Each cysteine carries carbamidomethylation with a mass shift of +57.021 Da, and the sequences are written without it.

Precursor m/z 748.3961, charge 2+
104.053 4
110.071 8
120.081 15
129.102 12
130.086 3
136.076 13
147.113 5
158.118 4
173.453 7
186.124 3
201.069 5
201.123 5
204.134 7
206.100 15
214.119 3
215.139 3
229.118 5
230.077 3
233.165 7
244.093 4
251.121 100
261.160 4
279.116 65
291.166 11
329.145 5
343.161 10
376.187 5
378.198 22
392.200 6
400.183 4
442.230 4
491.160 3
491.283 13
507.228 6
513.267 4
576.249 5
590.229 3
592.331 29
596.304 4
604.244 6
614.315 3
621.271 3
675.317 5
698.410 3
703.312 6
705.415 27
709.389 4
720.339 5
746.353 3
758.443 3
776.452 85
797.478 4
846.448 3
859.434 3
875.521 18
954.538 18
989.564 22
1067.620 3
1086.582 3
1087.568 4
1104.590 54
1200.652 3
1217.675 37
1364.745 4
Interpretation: MFIDNVALTLSSGK
Chance of being right: 99%
Elemental formula: C66H110N16O21S; Theoretical neutral mass: 1494.7752 Da; Mass error: +1.6 ppm; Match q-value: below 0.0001; Taxon: Sulfurospirillum multivorans
Peak annotations: 104.05: immonium M | 120.08: immonium F | 129.10: y1-H2O | 130.09: y1-NH3 | 147.11: y1 | 186.12: y2-H2O | 201.12: LS internal | 204.13: y2 | 214.12: NV internal | 215.14: LT internal | 229.12: ID internal | 230.08: DN internal | 233.17: FI-CO internal | 251.12: a2 | 261.16: FI internal | 279.12: b2 | 291.17: y3 | 329.15: DNV internal | 343.16: IDN internal | 376.19: FID internal | 378.20: y4 | 392.20: b3 | 400.18: DNVA internal | 442.23: IDNV internal | 491.28: y5 | 507.23: b4 | 592.33: y6 | 604.24: b5-NH3 | 621.27: b5 | 703.31: b6-NH3 | 705.42: y7 | 720.34: b6 | 758.44: y8-H2O | 776.45: y8 | 875.52: y9 | 989.56: y10 | 1086.58: y11-H2O | 1087.57: y11-NH3 | 1104.59: y11 | 1200.65: y12-NH3 | 1217.68: y12 | 1364.75: y13

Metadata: The study covers Sulfurospirillum multivorans and Sulfurospirillum cavolei NBRC 109482. The sample: material: cells; extract: crude extract, short SDS gel cleanup. The protein sample was treated with trypsin for digestion. MS instrument: Orbitrap Fusion | fragmentation: HCD.